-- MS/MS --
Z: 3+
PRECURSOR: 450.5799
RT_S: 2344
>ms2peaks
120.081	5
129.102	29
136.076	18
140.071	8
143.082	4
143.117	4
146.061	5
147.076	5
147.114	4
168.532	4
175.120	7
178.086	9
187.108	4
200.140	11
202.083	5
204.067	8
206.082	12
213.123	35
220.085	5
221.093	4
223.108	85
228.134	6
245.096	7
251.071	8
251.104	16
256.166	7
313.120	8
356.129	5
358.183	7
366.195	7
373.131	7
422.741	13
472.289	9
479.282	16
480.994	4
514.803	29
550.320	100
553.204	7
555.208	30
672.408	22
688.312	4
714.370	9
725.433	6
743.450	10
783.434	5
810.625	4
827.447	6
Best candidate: SYAALLTANNRR - 99%
Chemical formula: C57H96N20O18
Calculated monoisotopic mass: 1348.7211 Da
Precursor error: -2.4 ppm
Matched intensity: 51%
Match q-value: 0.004
Source protein: Glucoamylase (glaA, P36914)
Position in protein: 444-455
Precursor neutral mass: 1348.718 Da
Assigned peaks: imm(Y) at 136.076; internal AA at 143.082; y1 at 175.120; a2 at 223.108; b2 at 251.104; internal AAL at 256.166; y6++ at 366.195; y7++ at 422.741; y8++ at 479.282; y9++ at 514.803; y10++ at 550.320; y6-NH3 at 714.370; y7-NH3 at 827.447

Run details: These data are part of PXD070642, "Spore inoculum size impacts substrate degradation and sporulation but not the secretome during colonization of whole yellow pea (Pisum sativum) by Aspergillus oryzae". The study covers Lathyrus oleraceus and Aspergillus oryzae RIB40. Sample conditions: material: aqueous extract of colonized pea; time: 7 days; medium: whole yellow pea (solid-state fermentation). Digested with trypsin. The spectra were recorded on Orbitrap Exploris 480.